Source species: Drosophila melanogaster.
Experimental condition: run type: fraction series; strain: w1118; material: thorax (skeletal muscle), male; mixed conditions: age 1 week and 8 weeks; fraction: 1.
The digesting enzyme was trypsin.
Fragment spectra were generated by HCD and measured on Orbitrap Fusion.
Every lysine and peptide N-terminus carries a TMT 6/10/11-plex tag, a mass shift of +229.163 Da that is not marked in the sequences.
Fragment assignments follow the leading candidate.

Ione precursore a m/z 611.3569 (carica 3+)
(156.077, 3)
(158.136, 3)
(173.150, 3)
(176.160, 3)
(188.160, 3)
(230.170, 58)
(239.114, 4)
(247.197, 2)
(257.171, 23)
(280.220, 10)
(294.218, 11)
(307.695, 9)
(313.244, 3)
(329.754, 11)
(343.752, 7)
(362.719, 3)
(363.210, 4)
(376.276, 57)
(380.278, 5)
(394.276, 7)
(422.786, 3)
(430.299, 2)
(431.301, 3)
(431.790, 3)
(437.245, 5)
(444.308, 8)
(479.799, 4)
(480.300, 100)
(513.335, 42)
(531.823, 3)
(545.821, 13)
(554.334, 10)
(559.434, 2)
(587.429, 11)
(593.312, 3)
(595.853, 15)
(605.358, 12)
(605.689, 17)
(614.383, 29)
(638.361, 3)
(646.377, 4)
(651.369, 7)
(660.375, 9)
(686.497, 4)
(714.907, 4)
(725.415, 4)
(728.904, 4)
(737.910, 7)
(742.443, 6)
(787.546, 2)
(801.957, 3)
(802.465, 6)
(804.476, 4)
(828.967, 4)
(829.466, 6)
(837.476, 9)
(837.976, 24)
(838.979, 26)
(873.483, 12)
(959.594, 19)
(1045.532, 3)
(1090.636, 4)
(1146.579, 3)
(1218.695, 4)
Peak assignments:
376.276	y1
513.335	y2
257.171	y2++
614.383	y3
307.695	y3++
742.443	y4
873.483	y5
437.245	y5++
1045.532	y7
1146.579	y8
587.429	b1
294.218	b1++
686.497	b2
343.752	b2++
787.546	b3
394.276	b3++
422.786	b4++
959.594	b5
480.300	b5++
1090.636	b6
545.821	b6++
1218.695	b7
660.375	b8++
728.904	b9++
725.415	y4-NH3
362.719	y4-H2O++
363.210	y4-NH3++
651.369	b8-H2O++
559.434	a1
605.358	parent-H2O+++
605.689	parent-NH3+++
239.114	int(TH)
230.170	tag ion
Candidates, best first: {"KVTGDMQTHK": "99%"}
Modifications: only the fixed ones
Chemical formula: C71[13C]12H141N18[15N]3O22S
Monoisotopic mass: 1831.0594 Da
Matched intensity: 72%
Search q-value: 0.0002
From protein: Adenylyl cyclase-associated protein (capt, Q9VPX6)
Position in protein: 585-594
Order taken from the database: none